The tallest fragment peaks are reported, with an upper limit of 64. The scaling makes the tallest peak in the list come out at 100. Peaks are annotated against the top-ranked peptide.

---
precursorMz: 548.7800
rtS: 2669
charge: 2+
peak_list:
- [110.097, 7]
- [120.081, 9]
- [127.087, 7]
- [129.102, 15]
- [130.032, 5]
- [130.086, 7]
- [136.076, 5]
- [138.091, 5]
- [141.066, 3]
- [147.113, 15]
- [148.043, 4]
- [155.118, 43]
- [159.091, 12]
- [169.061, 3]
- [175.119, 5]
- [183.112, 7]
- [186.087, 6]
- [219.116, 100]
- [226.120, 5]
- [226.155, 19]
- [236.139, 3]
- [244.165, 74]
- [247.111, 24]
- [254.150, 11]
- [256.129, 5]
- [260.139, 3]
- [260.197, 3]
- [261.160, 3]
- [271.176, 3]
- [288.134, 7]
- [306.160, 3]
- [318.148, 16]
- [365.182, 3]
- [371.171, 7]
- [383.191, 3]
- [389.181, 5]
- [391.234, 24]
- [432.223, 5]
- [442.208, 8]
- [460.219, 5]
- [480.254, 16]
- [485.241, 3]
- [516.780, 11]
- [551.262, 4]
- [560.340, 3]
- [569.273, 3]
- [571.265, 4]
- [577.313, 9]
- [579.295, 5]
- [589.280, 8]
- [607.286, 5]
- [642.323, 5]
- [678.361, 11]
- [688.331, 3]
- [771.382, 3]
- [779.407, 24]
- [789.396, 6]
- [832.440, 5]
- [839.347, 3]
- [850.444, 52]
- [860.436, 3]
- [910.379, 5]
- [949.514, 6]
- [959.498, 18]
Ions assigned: a2 at 219.116; y2 at 244.165; y7 at 850.444; y6 at 779.407; b2 at 247.111; y3 at 391.234; y2-H2O at 226.155; b3 at 318.148; y1-H2O at 129.102; y1 at 147.113; Imm-W at 159.091; p-CH4SO^2 at 516.780; b3-CH4SO at 254.150; y5 at 678.361; y4 at 577.313; Imm-F at 120.081; internal TW at 288.134; internal TTW-H2O at 371.171; y1-NH3 at 130.086; b2-CH4SO at 183.112; y8 at 949.514; b7-CH4SO at 789.396; internal TTW at 389.181; internal ATTW at 460.219; b6-CH4SO at 642.323; y7-H2O at 832.440; internal TW-CO at 260.139
Peptide matches:
- M[Oxidation]VATTWFPK - confident, 99%
Formula: C52H77N11O13S; Precursor mass error: +2.9 ppm; Explained intensity: 69%; Bond coverage: 8 of 8; Protein's organism: Homo sapiens

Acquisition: The sample originates from Homo sapiens. Fragmentation type: HCD.